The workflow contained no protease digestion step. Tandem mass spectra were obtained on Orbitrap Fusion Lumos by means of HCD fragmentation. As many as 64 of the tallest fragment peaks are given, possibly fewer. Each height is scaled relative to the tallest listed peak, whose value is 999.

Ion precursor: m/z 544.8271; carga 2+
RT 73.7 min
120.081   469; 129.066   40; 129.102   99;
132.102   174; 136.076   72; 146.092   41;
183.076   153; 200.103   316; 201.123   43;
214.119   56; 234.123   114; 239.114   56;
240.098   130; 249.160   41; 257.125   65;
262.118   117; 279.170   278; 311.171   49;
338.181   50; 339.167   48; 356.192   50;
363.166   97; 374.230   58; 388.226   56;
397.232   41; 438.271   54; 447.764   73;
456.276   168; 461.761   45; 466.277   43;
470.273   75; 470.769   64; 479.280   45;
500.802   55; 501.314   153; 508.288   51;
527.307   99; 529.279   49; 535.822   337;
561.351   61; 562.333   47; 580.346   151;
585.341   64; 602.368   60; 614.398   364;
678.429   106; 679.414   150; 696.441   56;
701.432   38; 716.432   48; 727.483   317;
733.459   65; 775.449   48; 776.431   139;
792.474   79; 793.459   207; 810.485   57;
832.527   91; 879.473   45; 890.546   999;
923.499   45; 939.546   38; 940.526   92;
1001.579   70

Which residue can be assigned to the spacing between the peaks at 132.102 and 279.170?
Subtraction gives 147.068, which matches the residue mass of phenylalanine (F) (147.068).

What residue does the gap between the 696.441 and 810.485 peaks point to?
With a residue mass of 114.043, asparagine (N) matches the gap of 114.044.

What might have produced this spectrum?
QQVKLVNFI [0.99]

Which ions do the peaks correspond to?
{"120.081": "imm F", "132.102": "y1", "214.119": "int VN", "234.123": "int NF-CO", "239.114": "b2-H2O", "240.098": "b2-NH3", "257.125": "b2", "262.118": "int NF", "279.170": "y2", "338.181": "b3-H2O", "339.167": "b3-NH3", "356.192": "b3", "397.232": "b7-NH3++", "466.277": "b4-H2O", "470.273": "b8-H2O++", "470.769": "b8-NH3++", "479.280": "b8++", "535.822": "parent-H2O++", "580.346": "b5-NH3", "678.429": "b6-H2O", "679.414": "b6-NH3", "696.441": "b6", "716.432": "y6-NH3", "733.459": "y6", "792.474": "b7-H2O", "793.459": "b7-NH3", "810.485": "b7", "832.527": "y7", "939.546": "b8-H2O", "940.526": "b8-NH3"}
Probable second peptide in the scan: AQYLINVRL/2 at m/z 545.32, with b2 200.103, b3 363.166, y4 501.314, y5 614.398, y6 727.483, y7 890.546